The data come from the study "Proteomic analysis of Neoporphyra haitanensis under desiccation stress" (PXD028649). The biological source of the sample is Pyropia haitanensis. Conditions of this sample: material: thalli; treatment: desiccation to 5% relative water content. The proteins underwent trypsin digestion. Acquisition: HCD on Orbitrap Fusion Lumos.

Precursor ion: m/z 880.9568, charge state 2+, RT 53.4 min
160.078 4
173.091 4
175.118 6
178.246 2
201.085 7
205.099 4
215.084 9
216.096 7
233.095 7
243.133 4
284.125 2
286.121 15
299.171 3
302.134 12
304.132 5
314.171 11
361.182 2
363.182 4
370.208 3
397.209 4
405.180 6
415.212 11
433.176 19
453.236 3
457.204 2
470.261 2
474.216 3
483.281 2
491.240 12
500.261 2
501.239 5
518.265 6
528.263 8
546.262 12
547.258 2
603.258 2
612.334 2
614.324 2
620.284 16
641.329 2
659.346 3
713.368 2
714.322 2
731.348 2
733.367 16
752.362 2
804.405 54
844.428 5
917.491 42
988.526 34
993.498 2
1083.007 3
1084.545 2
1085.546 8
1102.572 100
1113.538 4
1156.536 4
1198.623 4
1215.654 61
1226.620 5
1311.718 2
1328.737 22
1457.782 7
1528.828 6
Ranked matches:
#1 MTAELINAIAIEQGMR [near certain, 99%]
Theoretical neutral mass: 1759.8961 Da; Mass error: +1.7 ppm; Matched intensity: 86%; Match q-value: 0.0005; Measured neutral mass: 1759.899 Da
Fragment matches: 1102.572 [y10]; 1215.654 [y11]; 804.405 [y7]; 917.491 [y8]; 988.526 [y9]; 1328.737 [y12]; 433.176 [b4]; 733.367 [y6]; 620.284 [y5]; 286.121 [b3-H2O]; 491.240 [y4]; 302.134 [int. TAE]; 546.262 [b5]; 314.171 [int. AEL]; 215.084 [b2-H2O]; 1085.546 [y10-NH3]; 1457.782 [y13]; 201.085 [int. AE]; 233.095 [b2]; 175.118 [y1]; 518.265 [a5]; 405.180 [a4]; 1528.828 [y14]; 844.428 [b8]; 304.132 [b3]; 1198.623 [y11-NH3]; 205.099 [a2]; 363.182 [y3]; 173.091 [int. TA]; 243.133 [int. EL]; 299.171 [int. INA]; 474.216 [y4-NH3]; 370.208 [int. NAIA]; 659.346 [b6]; 641.329 [b6-H2O]; 470.261 [int. ELIN]; 1311.718 [y12-NH3]; 603.258 [y5-NH3]; 284.125 [int. TAE-H2O]